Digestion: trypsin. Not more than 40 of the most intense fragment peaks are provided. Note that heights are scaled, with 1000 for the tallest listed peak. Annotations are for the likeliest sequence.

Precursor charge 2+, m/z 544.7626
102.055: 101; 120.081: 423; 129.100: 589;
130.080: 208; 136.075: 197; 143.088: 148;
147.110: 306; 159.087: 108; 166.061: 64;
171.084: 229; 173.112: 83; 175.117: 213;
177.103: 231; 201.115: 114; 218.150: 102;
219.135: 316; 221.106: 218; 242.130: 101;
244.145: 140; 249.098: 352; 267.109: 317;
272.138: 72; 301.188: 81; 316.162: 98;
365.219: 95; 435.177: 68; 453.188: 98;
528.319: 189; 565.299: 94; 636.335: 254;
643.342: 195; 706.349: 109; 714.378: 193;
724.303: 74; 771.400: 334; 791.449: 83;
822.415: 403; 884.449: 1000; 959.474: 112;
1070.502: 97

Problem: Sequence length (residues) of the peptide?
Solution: Peptide length = 9 residues.

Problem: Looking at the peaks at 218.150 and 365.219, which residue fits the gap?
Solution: The spacing comes out at 147.069. That corresponds to phenylalanine (F), residue mass 147.068.

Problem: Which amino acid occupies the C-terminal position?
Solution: K (lysine).

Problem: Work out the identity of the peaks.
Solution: 218.150: y2 +AK; 365.219: y3 +F; 565.299: y5 +AE; 636.335: y6 +A; 822.415: y7 +W; 959.474: y8 +H; 267.109: b2 +EH; 453.188: b3 +W; 724.303: b6 +AAE; 249.098: b2-H2O; 435.177: b3-H2O; 102.055: a1; 120.081: imm(F)

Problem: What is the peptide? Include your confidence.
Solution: {"EHWAAEFAK": 0.99}

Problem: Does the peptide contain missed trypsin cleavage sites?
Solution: No missed cleavages.

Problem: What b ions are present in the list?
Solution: b2, b3 and b6.